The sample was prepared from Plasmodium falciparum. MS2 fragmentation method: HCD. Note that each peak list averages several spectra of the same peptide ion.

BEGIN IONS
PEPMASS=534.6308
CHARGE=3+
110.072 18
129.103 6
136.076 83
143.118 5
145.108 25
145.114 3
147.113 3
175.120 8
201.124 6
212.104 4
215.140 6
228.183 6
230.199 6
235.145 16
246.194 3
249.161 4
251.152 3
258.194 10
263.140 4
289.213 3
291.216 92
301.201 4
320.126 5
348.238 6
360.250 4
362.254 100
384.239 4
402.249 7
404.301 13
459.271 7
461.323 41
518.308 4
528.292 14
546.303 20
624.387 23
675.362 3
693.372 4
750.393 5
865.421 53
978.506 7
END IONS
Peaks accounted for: 136.08 (Imm-Y); 145.11 (whole tag); 230.20 (a1); 235.15 (internal YV-CO); 258.19 (b1); 263.14 (internal YV); 291.22 (y1); 320.13 (internal FGD); 362.25 (y2); 384.24 (b3-H2O); 402.25 (b3); 459.27 (b4); 461.32 (y3); 518.31 (a5); 528.29 (b5-H2O); 546.30 (b5); 624.39 (y4); 675.36 (b6-H2O); 693.37 (b6); 750.39 (b7); 865.42 (b8); 978.51 (b9)
Interpretation: (itraq4)-LGSGSFGDIYVAK(itraq4)
Reliability: near certain
Monoisotopic mass: 1600.8704 Da
Protein: Casein kinase I (CK1, Q8IHZ9)
Protein's organism: Plasmodium falciparum
Order not fixed by the main ion series: G2-S3